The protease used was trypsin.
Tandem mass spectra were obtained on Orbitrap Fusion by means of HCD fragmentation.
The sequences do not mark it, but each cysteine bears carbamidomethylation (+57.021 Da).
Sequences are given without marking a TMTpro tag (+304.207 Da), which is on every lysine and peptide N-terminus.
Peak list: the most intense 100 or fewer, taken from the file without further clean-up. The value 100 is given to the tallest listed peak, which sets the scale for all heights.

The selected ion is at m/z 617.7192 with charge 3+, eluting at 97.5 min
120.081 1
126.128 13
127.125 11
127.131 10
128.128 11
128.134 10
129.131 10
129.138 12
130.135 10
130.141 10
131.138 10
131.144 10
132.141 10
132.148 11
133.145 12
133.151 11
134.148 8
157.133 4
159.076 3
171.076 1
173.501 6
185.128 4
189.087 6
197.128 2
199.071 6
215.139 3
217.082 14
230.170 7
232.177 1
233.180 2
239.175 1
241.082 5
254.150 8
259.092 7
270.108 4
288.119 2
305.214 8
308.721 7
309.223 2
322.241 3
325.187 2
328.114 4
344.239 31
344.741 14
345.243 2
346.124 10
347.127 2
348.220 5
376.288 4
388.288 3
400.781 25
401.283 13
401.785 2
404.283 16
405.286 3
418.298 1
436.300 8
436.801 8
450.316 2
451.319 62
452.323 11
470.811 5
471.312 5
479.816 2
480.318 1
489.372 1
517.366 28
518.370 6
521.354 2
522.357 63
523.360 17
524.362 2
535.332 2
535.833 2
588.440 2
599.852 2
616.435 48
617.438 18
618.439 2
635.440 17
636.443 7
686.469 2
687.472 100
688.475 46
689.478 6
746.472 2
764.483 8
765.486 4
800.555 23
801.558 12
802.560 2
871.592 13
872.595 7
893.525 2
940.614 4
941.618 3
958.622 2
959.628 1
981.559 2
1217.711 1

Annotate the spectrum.
ion	m/z
reporter	126.128
reporter	127.125
reporter	127.131
reporter	128.128
reporter	128.134
reporter	129.131
reporter	129.138
reporter	130.135
reporter	130.141
reporter	131.138
reporter	131.144
reporter	132.141
reporter	132.148
reporter	133.145
reporter	133.151
reporter	134.148
AL-CO internal	157.133
AS internal	159.076
AL internal	185.128
SE-CO internal	189.087
SE-H2O internal	199.071
SE internal	217.082
EE-H2O internal	241.082
EE internal	259.092
ASE-H2O internal	270.108
ASE internal	288.119
intact tag	305.214
SEE-H2O internal	328.114
SEE internal	346.124
SEE internal 13C	347.127
a(1)	376.288
b(1)	404.283
b(1) 13C	405.286
y(1)	451.319
y(1) 13C	452.323
a(2)	489.372
b(2)	517.366
b(2) 13C	518.370
y(2)	522.357
y(2) 13C	523.360
y(2) 13C2	524.362
a(3)	588.440
y(3)	635.440
y(3) 13C	636.443
b(4)	687.472
b(4) 13C	688.475
b(4) 13C2	689.478
y(4)-H2O	746.472
y(4)	764.483
y(4) 13C	765.486
b(5)	800.555
b(5) 13C	801.558
b(5) 13C2	802.560
b(6)	871.592
b(6) 13C	872.595
y(5)	893.525
b(7)-H2O	940.614
b(7)-H2O 13C	941.618
b(7)	958.622
b(7) 13C	959.628
y(9)-H2O	1217.711

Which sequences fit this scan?
VLVALASEELAK, 0.99

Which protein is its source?
Extended synaptotagmin 2 (Esyt2, A0ABK0L8J3), residues 870 to 881 (not unique: other genes encoding it, 1).

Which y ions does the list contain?
y1, y2, y3, y4 and y5.

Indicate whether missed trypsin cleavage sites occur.
It has none.